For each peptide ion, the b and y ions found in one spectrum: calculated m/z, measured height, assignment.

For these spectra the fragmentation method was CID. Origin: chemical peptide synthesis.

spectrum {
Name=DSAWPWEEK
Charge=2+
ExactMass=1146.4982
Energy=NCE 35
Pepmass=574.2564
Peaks
{203.0663, 2} b2
{274.1034, 6} b3
{276.1554, 2} y2
{296.1423, 1} y4++
{344.6687, 1} y5++
{405.1980, 1} y3
{437.7083, 7} y6++
{460.1827, 39} b4
{473.2269, 10} y7++
{516.7429, 1} y8++
{557.2354, 2} b5
{591.2773, 2} y4
{688.3301, 100} y5
{743.3148, 1} b6
{872.3574, 3} b7
{874.4094, 32} y6
{945.4465, 9} y7
{1001.4000, 2} b8
{1032.4785, 1} y8
}

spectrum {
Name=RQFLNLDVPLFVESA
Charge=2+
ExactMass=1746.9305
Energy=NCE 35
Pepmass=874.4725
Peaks
{285.1670, 1} b2
{306.1296, 2} y3
{405.1980, 3} y4
{432.2354, 1} b3
{444.2403, 1} b7++
{493.7745, 1} b8++
{542.3009, 1} b9++
{545.3195, 2} b4
{552.2664, 3} y5
{598.8430, 1} b10++
{659.3624, 3} b5
{665.3505, 2} y6
{672.3771, 24} b11++
{721.9114, 26} b12++
{762.4033, 71} y7
{772.4464, 11} b6
{786.4327, 19} b13++
{829.9487, 22} b14++
{861.4716, 5} y8
{887.4734, 9} b7
{976.4986, 2} y9
{986.5418, 100} b8
{1083.5946, 1} b9
{1089.5826, 2} y10
{1196.6786, 14} b10
{1203.6256, 2} y11
{1316.7096, 1} y12
{1343.7471, 15} b11
{1442.8154, 14} b12
{1463.7781, 1} y13
{1571.8580, 1} b13
}

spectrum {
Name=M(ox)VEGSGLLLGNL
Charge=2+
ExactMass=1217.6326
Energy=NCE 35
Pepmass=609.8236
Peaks
{246.1448, 7} y2
{247.1111, 9} b2
{303.1663, 40} y3
{376.1537, 13} b3
{416.2504, 72} y4
{433.1751, 3} b4
{520.2072, 17} b5
{529.3344, 56} y5
{642.4185, 4} y6
{690.3127, 48} b7
{699.4399, 15} y7
{786.4720, 9} y8
{803.3968, 83} b8
{843.4935, 15} y9
{916.4808, 100} b9
{972.5360, 5} y10
{973.5023, 19} b10
{1071.6045, 3} y11
{1087.5452, 17} b11
}

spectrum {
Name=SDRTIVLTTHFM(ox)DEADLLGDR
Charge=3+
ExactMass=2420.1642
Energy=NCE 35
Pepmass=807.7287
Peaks
{230.6112, 1} b4++
{230.6293, 1} y4++
{287.1532, 2} b5++
{287.1714, 2} y5++
{290.1459, 2} y2
{347.1674, 13} y3
{359.1674, 10} b3
{380.2034, 2} y7++
{393.2294, 2} b7++
{460.2150, 12} b4
{460.2514, 12} y4
{494.2771, 2} b9++
{502.2382, 8} y9++
{562.8066, 28} b10++
{573.2991, 100} b5
{573.3355, 100} y5
{575.7559, 5} y10++
{636.3408, 45} b11++
{649.2901, 27} y11++
{672.3675, 31} b6
{688.3624, 22} y6
{709.8585, 16} b12++
{717.8195, 32} y12++
{759.3995, 36} y7
{767.3719, 53} b13++
{768.3434, 31} y13++
{785.4516, 43} b7
{818.8672, 11} y14++
{831.8932, 16} b14++
{867.4118, 14} b15++
{875.4092, 14} y15++
{886.4993, 25} b8
{888.4421, 53} y8
{924.9253, 55} b16++
{924.9435, 55} y16++
{981.4673, 22} b17++
{981.4855, 22} y17++
{987.5469, 57} b9
{1003.4691, 40} y9
{1032.0093, 12} y18++
{1038.0093, 15} b18++
{1124.0336, 17} b20++
{1124.6058, 73} b10
{1150.5045, 45} y10
{1167.5734, 3} y20++
{1271.6743, 2} b11
{1297.5729, 49} y11
{1418.7097, 2} b12
{1434.6318, 6} y12
{1636.7272, 1} y14
{1733.8163, 1} b15
}

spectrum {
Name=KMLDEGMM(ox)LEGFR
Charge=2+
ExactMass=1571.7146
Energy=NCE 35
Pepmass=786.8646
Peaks
{260.1427, 5} b2
{322.1874, 3} y2
{373.2268, 10} b3
{379.2088, 37} y3
{403.1828, 1} b7++
{450.2093, 2} y7++
{476.7005, 1} b8++
{488.2537, 50} b4
{508.2514, 25} y4
{533.2425, 1} b9++
{543.2413, 4} y9++
{617.2963, 20} b5
{621.3355, 17} y5
{626.2745, 2} b11++
{657.2969, 8} y11++
{674.3178, 6} b6
{699.8087, 2} b12++
{722.8171, 16} y12++
{768.3709, 48} y6
{805.3583, 11} b7
{899.4114, 11} y7
{952.3937, 5} b8
{956.4329, 61} y8
{1065.4778, 8} b9
{1085.4755, 100} y9
{1194.5204, 27} b10
{1200.5023, 48} y10
{1251.5417, 2} b11
{1313.5864, 51} y11
{1398.6102, 8} b12
{1444.6270, 36} y12
}

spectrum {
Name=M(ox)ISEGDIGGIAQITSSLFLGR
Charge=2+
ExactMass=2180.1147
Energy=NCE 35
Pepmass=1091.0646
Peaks
{345.2245, 2} y3
{348.1588, 5} b3
{477.2014, 8} b4
{492.2929, 18} y4
{534.2228, 5} b5
{561.3193, 2} y10++
{605.3770, 11} y5
{649.2498, 23} b6
{653.3799, 9} y12++
{692.4090, 24} y6
{710.4014, 8} y14++
{762.3339, 12} b7
{779.4410, 38} y7
{819.3553, 19} b8
{824.4568, 19} y16++
{876.3768, 16} b9
{880.4887, 90} y8
{917.4889, 34} y18++
{961.0049, 41} y19++
{989.4608, 50} b10
{993.5728, 68} y9
{1017.5469, 55} y20++
{1060.4979, 75} b11
{1121.6313, 62} y10
{1188.5565, 23} b12
{1192.6685, 100} y11
{1301.6406, 41} b13
{1305.7526, 13} y12
{1362.7739, 30} y13
{1402.6882, 13} b14
{1419.7954, 92} y14
{1489.7203, 22} b15
{1532.8795, 25} y15
{1576.7523, 17} b16
{1647.9065, 12} y16
{1689.8364, 14} b17
{1704.9279, 19} y17
{1833.9705, 10} y18
{1836.9048, 4} b18
{1921.0026, 5} y19
{1949.9889, 16} b19
}

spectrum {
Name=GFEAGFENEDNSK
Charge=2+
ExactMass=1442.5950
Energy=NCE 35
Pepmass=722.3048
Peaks
{234.1448, 16} y2
{334.1397, 27} b3
{348.1878, 4} y3
{353.6537, 1} y6++
{405.1768, 21} b4
{418.1750, 3} y7++
{462.1983, 19} b5
{463.2147, 52} y4
{491.7093, 1} y8++
{520.2200, 12} y9++
{555.7385, 6} y10++
{592.2573, 16} y5
{609.2667, 55} b6
{620.2598, 52} y11++
{693.7941, 14} y12++
{706.3002, 78} y6
{738.3093, 21} b7
{835.3428, 70} y7
{852.3522, 17} b8
{982.4113, 54} y8
{1039.4327, 100} y9
{1096.4218, 16} b10
{1110.4698, 86} y10
{1210.4647, 31} b11
{1239.5125, 32} y11
{1297.4967, 17} b12
}

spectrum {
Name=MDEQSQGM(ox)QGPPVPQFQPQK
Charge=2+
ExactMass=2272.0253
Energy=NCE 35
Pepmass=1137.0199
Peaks
{372.2242, 7} y3
{376.1173, 1} b3
{500.2827, 1} y4
{504.1759, 1} b4
{583.3218, 1} y10++
{591.2079, 1} b5
{611.8326, 1} y11++
{647.3511, 4} y5
{675.8619, 1} y12++
{719.2665, 3} b6
{749.3796, 1} y13++
{775.4097, 1} y6
{776.2880, 1} b7
{841.9196, 2} y15++
{872.4625, 100} y7
{885.4356, 7} y16++
{923.3234, 2} b8
{949.4649, 1} y17++
{971.5309, 1} y8
{1013.9862, 2} y18++
{1051.3820, 7} b9
{1068.5836, 2} y9
{1071.4996, 1} y19++
{1108.4034, 12} b10
{1165.6365, 21} y10
{1205.4562, 2} b11
{1222.6578, 16} y11
{1302.5089, 1} b12
{1350.7164, 4} y12
{1401.5773, 47} b13
{1497.7518, 2} y13
{1498.6301, 2} b14
{1554.7733, 8} y14
{1626.6887, 2} b15
{1682.8319, 1} y15
{1769.8639, 1} y16
{1773.7571, 3} b16
{1901.8157, 9} b17
{1998.8684, 1} b18
}

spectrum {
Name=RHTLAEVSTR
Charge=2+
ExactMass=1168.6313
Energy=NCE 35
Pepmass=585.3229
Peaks
{175.1190, 10} y1
{276.1666, 6} y2
{290.1717, 1} b5++
{294.1673, 4} b2
{296.1585, 1} y5++
{354.6930, 10} b6++
{363.1987, 4} y3
{388.2191, 1} y7++
{395.2150, 2} b3
{404.2272, 13} b7++
{438.7429, 8} y8++
{462.2671, 84} y4
{498.2671, 28} b9++
{507.2724, 21} y9++
{508.2990, 13} b4
{579.3362, 15} b5
{591.3097, 3} y5
{662.3468, 10} y6
{708.3787, 83} b6
{775.4308, 18} y7
{807.4471, 34} b7
{876.4785, 55} y8
{894.4792, 14} b8
{995.5269, 29} b9
{1013.5374, 100} y9
}

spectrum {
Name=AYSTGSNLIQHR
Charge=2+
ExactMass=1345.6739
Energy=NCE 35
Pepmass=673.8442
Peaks
{235.1077, 6} b2
{312.1779, 23} y2
{322.1397, 4} b3
{423.1874, 3} b4
{434.2434, 3} y7++
{440.2365, 61} y3
{462.7541, 11} y8++
{480.2089, 2} b5
{513.2780, 34} y9++
{553.3205, 48} y4
{556.7940, 100} y10++
{567.2409, 3} b6
{638.3256, 23} y11++
{666.4045, 21} y5
{681.2839, 1} b7
{780.4475, 20} y6
{794.3679, 9} b8
{867.4796, 23} y7
{907.4520, 10} b9
{924.5010, 39} y8
{1025.5487, 18} y9
{1035.5105, 5} b10
{1112.5807, 22} y10
{1172.5695, 11} b11
}

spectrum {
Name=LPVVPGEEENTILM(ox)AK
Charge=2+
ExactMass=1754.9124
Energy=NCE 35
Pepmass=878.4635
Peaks
{310.2125, 5} b3
{365.1853, 1} y3
{409.2809, 15} b4
{478.2694, 2} y4
{506.3337, 1} b5
{532.7682, 1} y9++
{563.3552, 1} b6
{591.3535, 1} y5
{597.2896, 1} y10++
{674.3267, 28} y12++
{692.3978, 3} b7
{692.4011, 3} y6
{723.8609, 12} y13++
{773.3951, 1} y14++
{806.4440, 2} y7
{821.9214, 5} y15++
{935.4866, 2} y8
{950.4829, 1} b9
{1064.5259, 4} b10
{1064.5293, 4} y9
{1165.5735, 1} b11
{1193.5718, 1} y10
{1250.5933, 4} y11
{1278.6576, 2} b12
{1347.6461, 100} y12
{1391.7417, 1} b13
{1446.7145, 6} y13
{1538.7771, 1} b14
{1545.7828, 2} y14
{1609.8142, 1} b15
{1642.8357, 1} y15
}

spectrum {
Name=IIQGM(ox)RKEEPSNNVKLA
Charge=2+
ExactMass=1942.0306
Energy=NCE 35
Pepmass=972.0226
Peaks
{331.2340, 7} y3
{412.2554, 1} b4
{430.3024, 3} y4
{486.2614, 1} y9++
{544.3453, 3} y5
{551.2897, 2} b9++
{559.2908, 2} b5
{599.8161, 1} b10++
{643.3321, 1} b11++
{658.3882, 5} y6
{692.8808, 3} y12++
{715.3920, 8} b6
{745.4203, 3} y7
{757.3750, 16} b13++
{766.3985, 7} y13++
{794.9092, 5} y14++
{806.9092, 32} b14++
{842.4730, 68} y8
{843.4869, 40} b7
{858.9385, 5} y15++
{870.9567, 100} b15++
{915.4805, 7} y16++
{927.4987, 99} b16++
{1100.5582, 8} y10
{1101.5721, 67} b9
{1198.6249, 2} b10
{1228.6532, 5} y11
{1285.6569, 1} b11
{1384.7543, 3} y12
{1399.6998, 5} b12
{1513.7428, 3} b13
{1531.7897, 1} y13
{1588.8112, 2} y14
{1612.8112, 10} b14
{1716.8698, 1} y15
}